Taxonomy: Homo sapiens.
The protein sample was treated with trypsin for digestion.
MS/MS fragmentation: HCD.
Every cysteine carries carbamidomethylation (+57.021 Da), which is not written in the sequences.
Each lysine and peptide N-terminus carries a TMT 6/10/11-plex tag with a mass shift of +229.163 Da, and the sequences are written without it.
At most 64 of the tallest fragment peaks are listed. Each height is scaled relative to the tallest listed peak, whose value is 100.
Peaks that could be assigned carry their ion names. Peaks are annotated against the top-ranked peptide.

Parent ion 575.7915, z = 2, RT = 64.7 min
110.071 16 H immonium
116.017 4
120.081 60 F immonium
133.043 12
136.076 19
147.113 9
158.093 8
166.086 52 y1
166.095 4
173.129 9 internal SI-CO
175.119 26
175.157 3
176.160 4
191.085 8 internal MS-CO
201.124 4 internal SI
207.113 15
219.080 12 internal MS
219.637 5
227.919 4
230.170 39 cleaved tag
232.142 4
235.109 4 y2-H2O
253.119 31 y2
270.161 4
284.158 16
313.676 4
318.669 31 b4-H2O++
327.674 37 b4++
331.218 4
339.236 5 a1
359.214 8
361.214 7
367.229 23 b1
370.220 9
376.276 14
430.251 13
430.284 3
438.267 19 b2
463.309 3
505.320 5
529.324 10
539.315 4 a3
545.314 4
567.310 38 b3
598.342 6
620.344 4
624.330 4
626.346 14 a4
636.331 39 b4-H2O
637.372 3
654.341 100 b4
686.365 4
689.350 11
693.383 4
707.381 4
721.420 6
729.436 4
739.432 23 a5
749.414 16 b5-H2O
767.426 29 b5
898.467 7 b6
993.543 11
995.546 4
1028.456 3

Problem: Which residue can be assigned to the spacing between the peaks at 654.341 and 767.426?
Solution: Peak-to-peak difference 113.085; matches leucine or isoleucine (L/I), residue mass 113.084.

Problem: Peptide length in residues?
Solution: 8 residues long.

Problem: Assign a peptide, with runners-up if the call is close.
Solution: HAESIMSF (secure)

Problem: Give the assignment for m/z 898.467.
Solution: Ion: b6. m/z: 898.467. Corresponds to the first 6 residues (HAESIM), charge 1+.

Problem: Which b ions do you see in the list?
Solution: b1, b2, b3, b4, b5 and b6.

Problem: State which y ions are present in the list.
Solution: y1 and y2.

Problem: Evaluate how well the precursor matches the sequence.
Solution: m/z (calc) = 575.7918; error = -0.6 ppm.